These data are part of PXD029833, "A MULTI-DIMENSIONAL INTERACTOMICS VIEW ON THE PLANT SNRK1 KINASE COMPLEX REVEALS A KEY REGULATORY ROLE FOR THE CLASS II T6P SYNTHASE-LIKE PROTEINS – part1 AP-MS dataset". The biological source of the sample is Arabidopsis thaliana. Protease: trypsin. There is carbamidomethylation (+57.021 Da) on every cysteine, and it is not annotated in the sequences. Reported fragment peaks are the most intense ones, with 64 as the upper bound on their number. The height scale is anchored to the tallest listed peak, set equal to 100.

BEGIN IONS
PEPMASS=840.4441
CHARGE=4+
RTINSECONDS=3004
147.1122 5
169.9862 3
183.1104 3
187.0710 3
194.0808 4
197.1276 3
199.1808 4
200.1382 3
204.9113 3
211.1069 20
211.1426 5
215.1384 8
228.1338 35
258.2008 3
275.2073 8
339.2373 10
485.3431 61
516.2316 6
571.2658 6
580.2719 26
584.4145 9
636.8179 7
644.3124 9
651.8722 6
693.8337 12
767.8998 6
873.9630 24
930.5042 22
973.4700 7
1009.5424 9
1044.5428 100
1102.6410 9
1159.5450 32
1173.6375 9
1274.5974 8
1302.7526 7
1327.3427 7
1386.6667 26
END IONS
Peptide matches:
1. VQPNRFELDTGEILTLDDAELNQYVPLKK (strong)
Modifications: none; Formula: C150H240N38O49; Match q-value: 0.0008; Order not shown by the fragments: V1-Q2, P3-E12, T15-D18, A19-Y24, P26-L27
Ions assigned: 147.1122 is y1+; 187.0710 is int(GE); 197.1276 is int(VP); 200.1382 is a2+; 211.1069 is b2-NH3+; 211.1426 is int(PL); 215.1384 is int(LT); 228.1338 is b2+; 275.2073 is y2+; 339.2373 is int(PLK); 485.3431 is y4+; 584.4145 is y5+; 644.3124 is int(PNRFE); 651.8722 is y11++; 693.8337 is b12++; 873.9630 is y15++; 930.5042 is y16++; 1044.5428 is y27+++; 1386.6667 is b12+